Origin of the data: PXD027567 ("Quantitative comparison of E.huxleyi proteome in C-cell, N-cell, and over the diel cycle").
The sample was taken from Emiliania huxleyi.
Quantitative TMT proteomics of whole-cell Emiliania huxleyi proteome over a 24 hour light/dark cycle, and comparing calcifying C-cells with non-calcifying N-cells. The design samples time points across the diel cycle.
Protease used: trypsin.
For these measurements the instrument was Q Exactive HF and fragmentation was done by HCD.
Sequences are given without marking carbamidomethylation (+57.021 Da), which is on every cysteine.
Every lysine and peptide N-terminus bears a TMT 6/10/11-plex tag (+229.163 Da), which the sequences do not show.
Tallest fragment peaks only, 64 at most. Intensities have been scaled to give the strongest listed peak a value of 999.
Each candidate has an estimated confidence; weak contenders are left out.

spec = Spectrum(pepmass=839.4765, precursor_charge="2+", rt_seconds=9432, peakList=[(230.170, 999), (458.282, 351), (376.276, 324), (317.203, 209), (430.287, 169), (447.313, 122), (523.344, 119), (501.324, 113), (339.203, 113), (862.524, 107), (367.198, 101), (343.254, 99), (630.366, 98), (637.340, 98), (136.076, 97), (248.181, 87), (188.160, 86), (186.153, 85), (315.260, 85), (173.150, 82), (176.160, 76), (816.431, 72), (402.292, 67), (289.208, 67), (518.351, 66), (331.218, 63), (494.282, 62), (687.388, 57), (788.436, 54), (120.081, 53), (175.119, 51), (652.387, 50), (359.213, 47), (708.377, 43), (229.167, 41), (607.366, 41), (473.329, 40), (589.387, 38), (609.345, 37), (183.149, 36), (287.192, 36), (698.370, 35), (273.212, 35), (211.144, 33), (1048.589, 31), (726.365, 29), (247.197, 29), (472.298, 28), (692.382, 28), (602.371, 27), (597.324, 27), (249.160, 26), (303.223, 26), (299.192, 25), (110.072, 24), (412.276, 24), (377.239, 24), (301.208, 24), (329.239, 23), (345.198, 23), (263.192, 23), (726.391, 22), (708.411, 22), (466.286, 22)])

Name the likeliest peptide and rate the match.
SLAEGEPLEFK
How sure: high, 99%

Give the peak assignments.
- 120.081: immonium F
- 230.170: whole tag
- 289.208: a1
- 317.203: b1
- 376.276: y1
- 402.292: a2
- 412.276: b2-H2O
- 430.287: b2
- 473.329: a3
- 501.324: b3
- 523.344: y2
- 602.371: a4
- 630.366: b4
- 652.387: y3
- 687.388: b5
- 788.436: a6
- 816.431: b6
- 862.524: y5
- 1048.589: y7

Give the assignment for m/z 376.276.
The m/z 376.276 peak is y1, meaning the last residue (K), charge 1+.

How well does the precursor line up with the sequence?
theoretical_mz=839.4768; error=-0.4 ppm.